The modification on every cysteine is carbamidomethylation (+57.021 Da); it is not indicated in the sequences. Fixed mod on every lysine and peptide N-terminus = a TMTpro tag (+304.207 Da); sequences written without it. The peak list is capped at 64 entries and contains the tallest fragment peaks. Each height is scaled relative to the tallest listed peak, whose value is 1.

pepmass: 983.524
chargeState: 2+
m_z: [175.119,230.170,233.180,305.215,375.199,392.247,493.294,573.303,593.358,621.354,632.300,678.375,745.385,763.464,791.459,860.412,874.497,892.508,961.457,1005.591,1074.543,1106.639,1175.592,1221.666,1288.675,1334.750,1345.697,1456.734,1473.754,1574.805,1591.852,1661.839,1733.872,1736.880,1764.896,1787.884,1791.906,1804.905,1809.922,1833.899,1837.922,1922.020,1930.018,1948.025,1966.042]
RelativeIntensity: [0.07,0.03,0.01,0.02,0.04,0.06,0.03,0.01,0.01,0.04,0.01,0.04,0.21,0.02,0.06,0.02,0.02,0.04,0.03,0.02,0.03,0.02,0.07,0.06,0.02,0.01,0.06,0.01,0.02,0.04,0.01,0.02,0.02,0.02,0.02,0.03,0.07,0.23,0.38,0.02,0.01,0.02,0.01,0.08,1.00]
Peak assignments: 175.119 [y1], 375.199 [y3], 632.300 [y5], 745.385 [y6], 860.412 [y7], 961.457 [y8], 1074.543 [y9], 1175.592 [y10], 1288.675 [y11], 1345.697 [y12], 1473.754 [y13], 1574.805 [y14], 392.247 [b1], 493.294 [b2], 621.354 [b3], 678.375 [b4], 791.459 [b5], 892.508 [b6], 1005.591 [b7], 1106.639 [b8], 1221.666 [b9], 1334.750 [b10], 1591.852 [b12], 1456.734 [y13-17], 874.497 [b6-18], 593.358 [a3], 763.464 [a5], 1966.042 [prec], 305.215 [intact tag]
Suggested sequence: STQGITLTDLQEAER
Assignment confidence: high, 99%
Formula: C76[13C]7H141N21[15N]2O31
From protein: Protein phosphatase 1 regulatory subunit (PPP1R12B, A0A9F5N2M2)
Protein positions: 702-716
Protein's organism: Python bivittatus
Residues the ladder does not order: Q11-E12, A13-E14

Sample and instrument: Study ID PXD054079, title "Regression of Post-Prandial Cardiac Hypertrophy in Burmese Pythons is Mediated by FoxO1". Derived from Python bivittatus. Recorded for this sample: material: heart ventricle tissue; mixed: pooled feeding timepoints (TMT multiplex). Proteins were proteolysed with trypsin. Instrument used: Q Exactive HF-X. Fragment m/z values are singly charged equivalents where a charge could be assigned, and as recorded otherwise.